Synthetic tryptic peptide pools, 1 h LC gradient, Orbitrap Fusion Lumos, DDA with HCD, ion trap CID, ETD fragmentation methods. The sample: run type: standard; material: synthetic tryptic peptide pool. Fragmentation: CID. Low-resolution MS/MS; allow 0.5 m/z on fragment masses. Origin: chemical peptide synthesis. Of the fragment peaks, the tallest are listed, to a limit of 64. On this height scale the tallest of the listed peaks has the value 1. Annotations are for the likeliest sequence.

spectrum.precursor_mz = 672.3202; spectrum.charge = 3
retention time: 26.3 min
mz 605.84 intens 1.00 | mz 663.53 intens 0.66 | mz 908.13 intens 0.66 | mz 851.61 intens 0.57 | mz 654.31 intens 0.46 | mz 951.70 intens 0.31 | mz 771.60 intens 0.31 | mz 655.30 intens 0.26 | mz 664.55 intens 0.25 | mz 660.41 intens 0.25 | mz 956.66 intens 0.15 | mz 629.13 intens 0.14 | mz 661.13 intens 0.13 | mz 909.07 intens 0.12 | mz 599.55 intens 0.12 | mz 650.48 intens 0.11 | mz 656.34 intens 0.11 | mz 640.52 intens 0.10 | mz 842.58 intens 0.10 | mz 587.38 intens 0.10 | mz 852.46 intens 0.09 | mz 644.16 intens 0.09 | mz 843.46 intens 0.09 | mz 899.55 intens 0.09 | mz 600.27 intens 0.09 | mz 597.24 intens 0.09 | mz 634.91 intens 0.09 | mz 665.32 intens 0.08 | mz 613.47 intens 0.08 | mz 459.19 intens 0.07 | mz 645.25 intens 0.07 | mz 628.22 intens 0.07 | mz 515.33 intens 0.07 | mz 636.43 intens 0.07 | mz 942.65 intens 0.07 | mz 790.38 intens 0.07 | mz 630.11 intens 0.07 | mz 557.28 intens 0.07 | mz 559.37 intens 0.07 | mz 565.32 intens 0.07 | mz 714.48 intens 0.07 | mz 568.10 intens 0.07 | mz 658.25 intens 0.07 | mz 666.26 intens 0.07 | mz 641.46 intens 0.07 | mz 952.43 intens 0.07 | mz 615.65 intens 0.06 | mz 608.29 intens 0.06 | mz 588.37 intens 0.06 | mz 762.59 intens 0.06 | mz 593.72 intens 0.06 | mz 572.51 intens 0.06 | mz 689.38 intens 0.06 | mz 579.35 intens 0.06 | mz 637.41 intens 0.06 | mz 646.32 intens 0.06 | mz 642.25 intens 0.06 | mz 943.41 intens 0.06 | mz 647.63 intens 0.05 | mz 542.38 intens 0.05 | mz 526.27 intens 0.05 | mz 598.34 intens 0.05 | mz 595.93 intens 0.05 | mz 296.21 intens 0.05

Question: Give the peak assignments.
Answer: 459.19 is y5 | 689.38 is y7 | 790.38 is y8 | 771.60 is y15^2 | 851.61 is y16^2 | 908.13 is y17^2 | 605.84 is y17^3 | 951.70 is y18^2 | 634.91 is y18^3 | 613.47 is b11^2 | 663.53 is b12^2 | 842.58 is y16-H2O^2 | 296.21 is b3-H2O

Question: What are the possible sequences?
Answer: LSLC[Carbamidomethyl]NVAEHSNTTEGPTGK
Confidence: near certain
Competing matches: none in contention

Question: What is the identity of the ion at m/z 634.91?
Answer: m/z 634.91 is identified as y18^3, representing the last 18 residues (SLCNVAEHSNTTEGPTGK), charge 3+.